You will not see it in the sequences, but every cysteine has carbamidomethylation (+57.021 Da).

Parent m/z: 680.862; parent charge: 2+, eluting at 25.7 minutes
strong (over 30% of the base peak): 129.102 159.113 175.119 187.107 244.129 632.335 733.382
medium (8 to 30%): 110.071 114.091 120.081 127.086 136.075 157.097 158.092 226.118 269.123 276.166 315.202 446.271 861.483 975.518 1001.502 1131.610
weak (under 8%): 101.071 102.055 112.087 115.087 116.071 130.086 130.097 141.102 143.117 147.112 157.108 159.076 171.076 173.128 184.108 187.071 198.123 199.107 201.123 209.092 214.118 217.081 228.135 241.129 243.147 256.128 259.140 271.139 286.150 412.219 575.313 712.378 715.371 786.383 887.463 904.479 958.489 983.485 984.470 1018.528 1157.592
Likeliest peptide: SVGVNK(carb)TGEGITR
Assignment confidence: probable
Modifications: carbamylation on K6 | Molecular formula: C55H97N19O21 | Backbone bonds with an ion: 10 of 12 | From protein: Kininogen-1 (KNG1, A0A6I9IV69) | Position in protein: 390-402 | Taxon: Vicugna pacos
Fragment assignments:
102.06 → Imm-E
112.09 → Imm-R-NH3
129.10 → VG-CO internal
157.10 → VG internal
157.11 → y1-H2O
158.09 → y1-NH3
159.08 → TG internal
159.11 → a2
175.12 → y1
187.07 → GE internal
187.11 → b2
214.12 → VN internal
226.12 → b3-H2O
244.13 → b3
259.14 → y2-NH3
271.14 → GVN internal
276.17 → y2
286.15 → NK(carb) internal
446.27 → y4
575.31 → y5
632.34 → y6
715.37 → y7-H2O
733.38 → y7
887.46 → y8-NH3
904.48 → y8
1001.50 → y9-NH3
1018.53 → y9
1157.59 → y11-NH3

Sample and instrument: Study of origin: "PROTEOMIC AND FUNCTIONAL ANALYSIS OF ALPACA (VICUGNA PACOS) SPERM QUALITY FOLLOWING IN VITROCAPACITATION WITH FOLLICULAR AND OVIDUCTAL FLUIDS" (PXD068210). Sampled organism(s): Vicugna pacos. Sample details: material: follicular fluid; time: preovulatory (7-9 mm follicles). Cleaved with trypsin. Note that the data were acquired on Q Exactive with HCD fragmentation.